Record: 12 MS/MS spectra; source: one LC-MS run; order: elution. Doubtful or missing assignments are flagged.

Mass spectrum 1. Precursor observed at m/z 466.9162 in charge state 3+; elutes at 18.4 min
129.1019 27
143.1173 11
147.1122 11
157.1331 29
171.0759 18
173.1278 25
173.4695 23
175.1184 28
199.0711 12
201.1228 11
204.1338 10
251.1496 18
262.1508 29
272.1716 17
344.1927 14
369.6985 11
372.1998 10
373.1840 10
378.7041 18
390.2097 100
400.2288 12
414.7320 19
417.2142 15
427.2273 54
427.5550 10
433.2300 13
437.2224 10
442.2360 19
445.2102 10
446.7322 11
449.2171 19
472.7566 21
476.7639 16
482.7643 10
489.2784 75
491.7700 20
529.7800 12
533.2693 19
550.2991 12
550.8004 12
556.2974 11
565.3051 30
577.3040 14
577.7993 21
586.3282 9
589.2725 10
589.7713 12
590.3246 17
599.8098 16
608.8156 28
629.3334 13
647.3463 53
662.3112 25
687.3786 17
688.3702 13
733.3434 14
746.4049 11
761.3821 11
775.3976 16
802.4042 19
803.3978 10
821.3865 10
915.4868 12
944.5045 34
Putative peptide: INQQLDTK[+58.0055]QPR, weak
Peaks accounted for: 175.1184 [y1], 272.1716 [y2], 344.1927 [y5^2], 400.2288 [y3], 577.3040 [y9-H2O^2], 577.7993 [y9-NH3^2], 586.3282 [y4], 687.3786 [y5], 802.4042 [y6], 915.4868 [y7]

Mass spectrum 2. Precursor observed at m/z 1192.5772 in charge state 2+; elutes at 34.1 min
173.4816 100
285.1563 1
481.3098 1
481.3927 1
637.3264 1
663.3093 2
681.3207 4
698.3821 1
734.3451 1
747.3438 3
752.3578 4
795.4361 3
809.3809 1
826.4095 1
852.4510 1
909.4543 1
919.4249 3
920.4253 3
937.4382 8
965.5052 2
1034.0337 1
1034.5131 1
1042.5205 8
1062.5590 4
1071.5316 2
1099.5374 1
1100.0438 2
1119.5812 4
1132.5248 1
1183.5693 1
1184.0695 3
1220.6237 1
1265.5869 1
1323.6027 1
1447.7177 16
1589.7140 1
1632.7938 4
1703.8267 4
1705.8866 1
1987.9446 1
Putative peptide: GEGGPP[+15.9949]GIAGQP[+15.9949]GGTGPP[+15.9949]GPP[+15.9949]GPQGVK, moderate
Peaks accounted for: 285.1563 [QGV internal], 663.3093 [b8-H2O], 681.3207 [b8], 698.3821 [y7], 734.3451 [b9-H2O], 752.3578 [b9], 795.4361 [y8], 809.3809 [b10], 852.4510 [y9], 919.4249 [b11-H2O], 937.4382 [b11], 965.5052 [y10], 1042.5205 [y23^2], 1062.5590 [y11], 1099.5374 [y25^2], 1100.0438 [y25^2+i], 1119.5812 [y12], 1183.5693 [parent-H2O^2], 1184.0695 [parent-NH3^2], 1220.6237 [y13], 1265.5869 [b15], 1447.7177 [y16], 1589.7140 [b19], 1632.7938 [y18], 1703.8267 [y19]

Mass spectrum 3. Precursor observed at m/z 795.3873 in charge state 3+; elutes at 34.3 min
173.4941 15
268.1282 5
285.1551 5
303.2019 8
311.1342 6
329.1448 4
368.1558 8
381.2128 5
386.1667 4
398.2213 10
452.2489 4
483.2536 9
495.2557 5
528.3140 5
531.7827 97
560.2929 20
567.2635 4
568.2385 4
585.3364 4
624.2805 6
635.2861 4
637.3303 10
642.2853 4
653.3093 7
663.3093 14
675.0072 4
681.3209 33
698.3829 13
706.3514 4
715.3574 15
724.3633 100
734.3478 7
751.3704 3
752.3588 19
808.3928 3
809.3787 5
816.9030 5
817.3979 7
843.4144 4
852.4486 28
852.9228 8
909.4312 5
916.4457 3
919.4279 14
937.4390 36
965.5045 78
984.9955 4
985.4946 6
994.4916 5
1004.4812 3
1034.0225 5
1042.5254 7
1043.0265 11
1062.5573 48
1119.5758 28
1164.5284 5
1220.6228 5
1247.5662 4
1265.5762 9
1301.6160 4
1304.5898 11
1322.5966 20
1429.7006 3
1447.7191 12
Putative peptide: GEGGPP[+15.9949]GIAGQP[+15.9949]GGTGPP[+15.9949]GPP[+15.9949]GPQGVK, moderate
Peaks accounted for: 268.1282 [GPP[+15.9949] internal], 285.1551 [QGV internal], 303.2019 [y3], 329.1448 [P[+15.9949]GGT internal], 381.2128 [PP[+15.9949]GI internal], 386.1667 [P[+15.9949]GGTG internal], 398.2213 [y8^2], 452.2489 [PP[+15.9949]GIA internal], 483.2536 [y10^2], 528.3140 [y5], 531.7827 [y11^2], 560.2929 [y12^2], 568.2385 [b7], 585.3364 [y6], 663.3093 [b8-H2O], 681.3209 [b8], 698.3829 [y7], 715.3574 [y16-H2O^2], 724.3633 [y16^2], 734.3478 [b9-H2O], 752.3588 [b9], 808.3928 [y18-NH3^2], 809.3787 [b10], 816.9030 [y18^2], 817.3979 [y18^2+i], 843.4144 [y19-H2O^2], 919.4279 [b11-H2O], 937.4390 [b11], 965.5045 [y10], 984.9955 [y22-H2O^2], 985.4946 [y22-H2O^2+i], 1042.5254 [y23^2], 1043.0265 [y23^2+i], 1062.5573 [y11], 1119.5758 [y12], 1164.5284 [b14], 1220.6228 [y13], 1247.5662 [b15-H2O], 1265.5762 [b15], 1304.5898 [b16-H2O], 1322.5966 [b16], 1429.7006 [y16-H2O], 1447.7191 [y16]

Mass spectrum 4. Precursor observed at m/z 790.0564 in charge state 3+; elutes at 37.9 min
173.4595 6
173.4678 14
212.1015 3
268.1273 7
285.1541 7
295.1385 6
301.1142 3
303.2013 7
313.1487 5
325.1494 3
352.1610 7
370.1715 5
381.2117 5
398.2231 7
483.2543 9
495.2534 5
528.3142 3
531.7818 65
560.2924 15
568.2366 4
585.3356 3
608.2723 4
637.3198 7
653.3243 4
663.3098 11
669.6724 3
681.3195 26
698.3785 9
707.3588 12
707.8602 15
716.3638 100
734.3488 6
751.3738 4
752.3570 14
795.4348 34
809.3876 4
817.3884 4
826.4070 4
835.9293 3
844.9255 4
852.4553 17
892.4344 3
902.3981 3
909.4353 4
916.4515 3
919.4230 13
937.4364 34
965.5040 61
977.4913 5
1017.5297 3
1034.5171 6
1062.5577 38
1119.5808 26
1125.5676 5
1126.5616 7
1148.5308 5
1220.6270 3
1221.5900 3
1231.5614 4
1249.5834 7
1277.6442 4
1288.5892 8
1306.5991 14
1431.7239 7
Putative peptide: GEGGPP[+15.9949]GIAGQPGGTGPP[+15.9949]GPP[+15.9949]GPQGVK, moderate
Peaks accounted for: 212.1015 [GGP internal], 268.1273 [GPP[+15.9949] internal], 285.1541 [QGV internal], 301.1142 [b4], 303.2013 [y3], 313.1487 [PGGT internal], 325.1494 [GGPP[+15.9949] internal], 370.1715 [PGGTG internal], 381.2117 [PP[+15.9949]GI internal], 398.2231 [y8^2], 483.2543 [y10^2], 528.3142 [y5], 531.7818 [y11^2], 560.2924 [y12^2], 568.2366 [b7], 585.3356 [y6], 653.3243 [a8], 663.3098 [b8-H2O], 681.3195 [b8], 698.3785 [y7], 707.3588 [y16-H2O^2], 707.8602 [y16-H2O^2+i], 716.3638 [y16^2], 734.3488 [b9-H2O], 752.3570 [b9], 795.4348 [y8], 852.4553 [y9], 909.4353 [a11], 919.4230 [b11-H2O], 937.4364 [b11], 965.5040 [y10], 977.4913 [y22-NH3^2], 1034.5171 [y23^2], 1062.5577 [y11], 1119.5808 [y12], 1148.5308 [b14], 1220.6270 [y13], 1221.5900 [a15], 1231.5614 [b15-H2O], 1249.5834 [b15], 1277.6442 [y14], 1288.5892 [b16-H2O], 1306.5991 [b16], 1431.7239 [y16]

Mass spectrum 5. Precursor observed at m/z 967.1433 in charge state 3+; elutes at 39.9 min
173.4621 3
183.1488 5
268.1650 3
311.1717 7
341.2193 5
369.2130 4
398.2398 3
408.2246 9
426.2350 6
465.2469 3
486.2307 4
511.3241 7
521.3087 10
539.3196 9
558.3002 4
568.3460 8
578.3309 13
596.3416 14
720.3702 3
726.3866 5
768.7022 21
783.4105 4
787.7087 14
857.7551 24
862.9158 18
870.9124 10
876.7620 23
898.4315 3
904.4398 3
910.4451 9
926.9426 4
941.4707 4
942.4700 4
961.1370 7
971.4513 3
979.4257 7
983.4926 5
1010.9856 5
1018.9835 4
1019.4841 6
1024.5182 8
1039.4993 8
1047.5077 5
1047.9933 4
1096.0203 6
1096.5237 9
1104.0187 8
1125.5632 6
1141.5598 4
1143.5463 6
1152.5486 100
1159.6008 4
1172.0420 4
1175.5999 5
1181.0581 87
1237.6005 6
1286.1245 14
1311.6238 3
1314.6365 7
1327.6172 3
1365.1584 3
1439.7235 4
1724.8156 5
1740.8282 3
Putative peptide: no peptide assigned

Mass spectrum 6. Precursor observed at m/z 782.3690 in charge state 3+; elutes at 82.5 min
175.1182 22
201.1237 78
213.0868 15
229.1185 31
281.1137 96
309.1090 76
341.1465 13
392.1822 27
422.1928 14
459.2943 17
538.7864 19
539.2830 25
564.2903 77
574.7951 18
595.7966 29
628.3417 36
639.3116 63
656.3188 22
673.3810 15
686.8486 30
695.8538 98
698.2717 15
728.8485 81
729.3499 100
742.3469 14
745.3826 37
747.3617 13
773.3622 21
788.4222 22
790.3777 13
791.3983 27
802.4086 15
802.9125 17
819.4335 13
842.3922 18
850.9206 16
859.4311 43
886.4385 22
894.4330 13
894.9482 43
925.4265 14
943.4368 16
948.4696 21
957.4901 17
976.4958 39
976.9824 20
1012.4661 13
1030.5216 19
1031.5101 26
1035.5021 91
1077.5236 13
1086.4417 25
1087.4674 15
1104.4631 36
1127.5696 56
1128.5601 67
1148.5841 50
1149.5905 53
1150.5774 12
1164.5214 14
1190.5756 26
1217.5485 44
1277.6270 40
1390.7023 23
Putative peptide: NYLHQWTC[+58.0055]LPDQN[+0.9840]DVIQAK, strong; or NYLHQWTC[+58.0055]LPDQNDVIQAK via the M+1 peak, very weak
Modifications: carboxymethylation on C8 and deamidation on N13; Share of listed intensity explained: 19%; Bond coverage: 9 of 18
Peaks accounted for (best match): 201.1237 [y2-NH3], 459.2943 [y4], 656.3188 [b5], 673.3810 [y6], 788.4222 [y7], 842.3922 [b6], 925.4265 [b7-H2O], 943.4368 [b7], 1031.5101 [y9], 1086.4417 [b8-H2O], 1104.4631 [b8], 1128.5601 [y10], 1217.5485 [b9]

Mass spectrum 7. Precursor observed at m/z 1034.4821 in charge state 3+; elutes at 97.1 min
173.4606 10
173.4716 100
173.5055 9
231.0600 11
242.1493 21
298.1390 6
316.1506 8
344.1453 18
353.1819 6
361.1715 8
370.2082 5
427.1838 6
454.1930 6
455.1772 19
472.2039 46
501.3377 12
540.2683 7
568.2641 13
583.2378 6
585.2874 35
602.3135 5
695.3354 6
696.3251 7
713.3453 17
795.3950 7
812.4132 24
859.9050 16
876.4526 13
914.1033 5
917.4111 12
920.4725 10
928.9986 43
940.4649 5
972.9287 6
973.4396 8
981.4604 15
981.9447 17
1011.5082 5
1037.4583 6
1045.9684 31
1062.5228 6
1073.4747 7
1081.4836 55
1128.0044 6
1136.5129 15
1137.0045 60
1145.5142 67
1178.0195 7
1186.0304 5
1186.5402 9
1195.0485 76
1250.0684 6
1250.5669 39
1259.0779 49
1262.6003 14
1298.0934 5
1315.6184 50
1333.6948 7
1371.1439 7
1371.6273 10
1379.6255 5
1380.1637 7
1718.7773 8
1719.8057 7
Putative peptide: N[+0.9840]DLQLQVQAEQDNLNDAEERC[+58.0055]DQLIK, very strong
Modifications: deamidation on N1 and carboxymethylation on C21; Share of listed intensity explained: 69%; Bond coverage: 13 of 25
Peaks accounted for: 231.0600 [b2], 242.1493 [LQ internal], 316.1506 [a3], 344.1453 [b3], 370.2082 [QLQ internal], 454.1930 [b4-H2O], 455.1772 [b4-NH3], 472.2039 [b4], 501.3377 [y4], 568.2641 [b5-NH3], 585.2874 [b5], 695.3354 [b6-H2O], 696.3251 [b6-NH3], 713.3453 [b6], 795.3950 [b7-NH3], 812.4132 [b7], 859.9050 [y14^2], 917.4111 [y15^2], 940.4649 [b8], 972.9287 [y16-NH3^2], 1011.5082 [b9], 1037.4583 [y17-NH3^2], 1045.9684 [y17^2], 1062.5228 [y8], 1081.4836 [y18^2], 1136.5129 [y19-H2O^2], 1137.0045 [y19-NH3^2], 1145.5142 [y19^2], 1186.5402 [y20-NH3^2], 1195.0485 [y20^2], 1250.0684 [y21-H2O^2], 1250.5669 [y21-NH3^2], 1259.0779 [y21^2], 1262.6003 [y10], 1315.6184 [y22^2], 1371.1439 [y23-NH3^2]

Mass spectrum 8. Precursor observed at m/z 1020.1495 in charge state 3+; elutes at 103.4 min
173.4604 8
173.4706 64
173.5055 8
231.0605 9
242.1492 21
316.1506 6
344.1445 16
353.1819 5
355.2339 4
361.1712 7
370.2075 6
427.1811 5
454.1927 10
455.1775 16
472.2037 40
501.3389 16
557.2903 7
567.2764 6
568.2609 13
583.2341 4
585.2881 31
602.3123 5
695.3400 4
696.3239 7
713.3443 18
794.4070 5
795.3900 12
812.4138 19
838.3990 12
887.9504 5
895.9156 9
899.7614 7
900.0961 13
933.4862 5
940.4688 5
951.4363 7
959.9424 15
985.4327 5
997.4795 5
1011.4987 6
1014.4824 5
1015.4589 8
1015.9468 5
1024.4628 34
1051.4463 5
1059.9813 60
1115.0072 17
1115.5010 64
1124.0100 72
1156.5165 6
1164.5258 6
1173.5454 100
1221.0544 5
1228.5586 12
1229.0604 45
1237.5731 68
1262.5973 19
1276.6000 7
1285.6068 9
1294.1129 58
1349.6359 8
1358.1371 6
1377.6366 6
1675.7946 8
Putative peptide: N[+0.9840]DLQLQVQAEQDNLADAEERC[+58.0055]DQLIK, very strong
Modifications: deamidation on N1 and carboxymethylation on C21; Share of listed intensity explained: 84%; Bond coverage: 15 of 25
Peaks accounted for: 231.0605 [b2], 242.1492 [LQ internal], 316.1506 [a3], 344.1445 [b3], 355.2339 [LQL internal], 370.2075 [QLQ internal], 454.1927 [b4-H2O], 455.1775 [b4-NH3], 472.2037 [b4], 501.3389 [y4], 557.2903 [a5], 567.2764 [b5-H2O], 568.2609 [b5-NH3], 585.2881 [b5], 695.3400 [b6-H2O], 696.3239 [b6-NH3], 713.3443 [b6], 794.4070 [b7-H2O], 795.3900 [b7-NH3], 812.4138 [b7], 838.3990 [y14^2], 895.9156 [y15^2], 933.4862 [y7], 940.4688 [b8], 951.4363 [y16-NH3^2], 959.9424 [y16^2], 1011.4987 [b9], 1015.4589 [y17-H2O^2], 1015.9468 [y17-NH3^2], 1024.4628 [y17^2], 1059.9813 [y18^2], 1115.0072 [y19-H2O^2], 1115.5010 [y19-NH3^2], 1124.0100 [y19^2], 1173.5454 [y20^2], 1228.5586 [y21-H2O^2], 1229.0604 [y21-NH3^2], 1237.5731 [y21^2], 1262.5973 [y10], 1285.6068 [y22-NH3^2], 1294.1129 [y22^2], 1349.6359 [y23-NH3^2], 1358.1371 [y23^2], 1377.6366 [y11], 1675.7946 [y14]

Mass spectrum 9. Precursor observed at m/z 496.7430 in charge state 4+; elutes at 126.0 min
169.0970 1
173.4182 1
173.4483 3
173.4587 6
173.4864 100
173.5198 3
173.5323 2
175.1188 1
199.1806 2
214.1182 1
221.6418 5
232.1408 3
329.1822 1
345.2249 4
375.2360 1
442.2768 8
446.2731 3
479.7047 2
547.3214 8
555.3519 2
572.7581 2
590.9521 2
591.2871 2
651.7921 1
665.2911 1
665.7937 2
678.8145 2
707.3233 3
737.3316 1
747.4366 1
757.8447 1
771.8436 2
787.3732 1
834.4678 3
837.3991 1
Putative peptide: VNPTVFFDIAVDGEPLGR + a calcium ion in place of two protons (+37.947 Da) (site open), weak
Peaks accounted for: 175.1188 [y1], 214.1182 [b2], 221.6418 [y4^2], 232.1408 [y2], 345.2249 [y3], 442.2768 [y4], 737.3316 [y13^2], 837.3991 [y15^2]

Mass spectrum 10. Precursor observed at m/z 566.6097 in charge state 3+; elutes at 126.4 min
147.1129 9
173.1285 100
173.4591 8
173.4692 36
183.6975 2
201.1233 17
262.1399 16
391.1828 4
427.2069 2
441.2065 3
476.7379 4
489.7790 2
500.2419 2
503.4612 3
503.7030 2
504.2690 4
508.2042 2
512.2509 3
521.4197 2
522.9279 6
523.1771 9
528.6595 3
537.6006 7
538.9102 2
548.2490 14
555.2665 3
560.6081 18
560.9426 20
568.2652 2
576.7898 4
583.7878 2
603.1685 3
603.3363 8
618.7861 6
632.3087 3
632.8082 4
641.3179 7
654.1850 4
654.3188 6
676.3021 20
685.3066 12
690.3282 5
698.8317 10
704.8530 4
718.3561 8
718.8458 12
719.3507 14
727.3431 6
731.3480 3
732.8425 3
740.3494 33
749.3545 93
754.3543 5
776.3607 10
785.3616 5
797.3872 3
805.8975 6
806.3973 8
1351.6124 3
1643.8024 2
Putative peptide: SLTDELALVDVLEDK with a calcium ion in place of two protons (+37.947 Da); the site is not settled, strong
Peaks accounted for: 147.1129 [y1], 173.1285 [a2], 201.1233 [b2], 262.1399 [y2], 391.1828 [y3], 504.2690 [y4], 537.6006 [y14^3], 560.6081 [parent-H2O^3], 560.9426 [parent-H2O^3+i], 603.3363 [y5], 632.3087 [y11-H2O^2], 632.8082 [y11-NH3^2], 641.3179 [y11^2], 698.8317 [y12^2], 718.3561 [y6], 740.3494 [y13-H2O^2], 749.3545 [y13^2], 797.3872 [y14-NH3^2], 805.8975 [y14^2], 806.3973 [y14^2+i]

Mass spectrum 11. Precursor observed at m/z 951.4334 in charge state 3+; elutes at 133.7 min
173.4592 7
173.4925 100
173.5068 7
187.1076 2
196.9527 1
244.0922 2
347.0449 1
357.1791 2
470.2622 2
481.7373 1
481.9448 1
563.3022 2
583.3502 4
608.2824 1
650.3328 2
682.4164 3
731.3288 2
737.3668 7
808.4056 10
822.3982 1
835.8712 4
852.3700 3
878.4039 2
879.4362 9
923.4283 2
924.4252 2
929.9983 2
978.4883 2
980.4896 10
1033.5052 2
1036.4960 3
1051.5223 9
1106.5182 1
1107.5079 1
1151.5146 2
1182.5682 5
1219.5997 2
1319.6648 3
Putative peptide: EK[+58.0055]LC[+58.0055]YVALDFENEMATAASSSSLEK, moderate
Peaks accounted for: 481.7373 [y10-H2O^2], 563.3022 [y5], 650.3328 [y6], 737.3668 [y7], 808.4056 [y8], 835.8712 [b13^2], 852.3700 [b6], 879.4362 [y9], 923.4283 [b7], 924.4252 [b7+i], 980.4896 [y10], 1033.5052 [y11-H2O], 1036.4960 [b8], 1051.5223 [y11], 1151.5146 [b9], 1182.5682 [y12]

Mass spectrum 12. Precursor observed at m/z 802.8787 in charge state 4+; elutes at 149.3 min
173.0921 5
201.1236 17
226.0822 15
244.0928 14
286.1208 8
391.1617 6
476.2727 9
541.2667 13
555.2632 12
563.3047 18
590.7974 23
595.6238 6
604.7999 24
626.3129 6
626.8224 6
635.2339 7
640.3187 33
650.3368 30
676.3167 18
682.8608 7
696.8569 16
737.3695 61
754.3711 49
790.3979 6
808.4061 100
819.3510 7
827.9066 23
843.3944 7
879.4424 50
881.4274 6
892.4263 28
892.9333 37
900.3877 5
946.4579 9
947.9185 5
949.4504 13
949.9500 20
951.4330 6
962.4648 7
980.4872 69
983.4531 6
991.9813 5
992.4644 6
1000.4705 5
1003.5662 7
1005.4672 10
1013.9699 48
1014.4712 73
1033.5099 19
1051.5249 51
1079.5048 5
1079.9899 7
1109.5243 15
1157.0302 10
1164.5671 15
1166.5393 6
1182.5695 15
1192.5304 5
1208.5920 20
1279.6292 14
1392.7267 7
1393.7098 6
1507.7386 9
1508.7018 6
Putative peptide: DIK[+58.0055]EKLC[+58.0055]YVALDFENEMATAASSSSLEK, very weak; or DIKEK[+58.0055]LC[+58.0055]YVALDFENEMATAASSSSLEK, very weak
Peaks accounted for (best match): 173.0921 [AT internal], 201.1236 [a2], 226.0822 [EN-H2O internal], 244.0928 [EN internal], 391.1617 [FEN internal], 476.2727 [y4], 555.2632 [b8^2], 563.3047 [y5], 604.7999 [b9^2], 640.3187 [b10^2], 650.3368 [y6], 676.3167 [b16^3], 696.8569 [b11^2], 737.3695 [y7], 754.3711 [b12^2], 790.3979 [y8-H2O], 808.4061 [y8], 827.9066 [b13^2], 879.4424 [y9], 892.4263 [b14^2], 892.9333 [b14^2+i], 900.3877 [y17-NH3^2], 946.4579 [b7], 949.4504 [b15^2], 949.9500 [b15^2+i], 980.4872 [y10], 1005.4672 [b16-NH3^2], 1013.9699 [b16^2], 1014.4712 [b16^2+i], 1033.5099 [y11-H2O], 1051.5249 [y11], 1109.5243 [b8], 1157.0302 [b19-NH3^2], 1164.5671 [y12-H2O], 1182.5695 [y12], 1192.5304 [b20-NH3^2], 1208.5920 [b9], 1279.6292 [b10], 1507.7386 [b12]

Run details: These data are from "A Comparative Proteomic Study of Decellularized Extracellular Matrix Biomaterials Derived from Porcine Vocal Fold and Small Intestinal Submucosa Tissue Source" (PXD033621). Sample from Sus scrofa. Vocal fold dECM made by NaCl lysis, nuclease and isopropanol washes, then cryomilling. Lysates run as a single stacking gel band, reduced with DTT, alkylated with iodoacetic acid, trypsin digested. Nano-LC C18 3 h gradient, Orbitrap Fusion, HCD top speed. Proteins were digested with trypsin. MS/MS acquired on Orbitrap Fusion.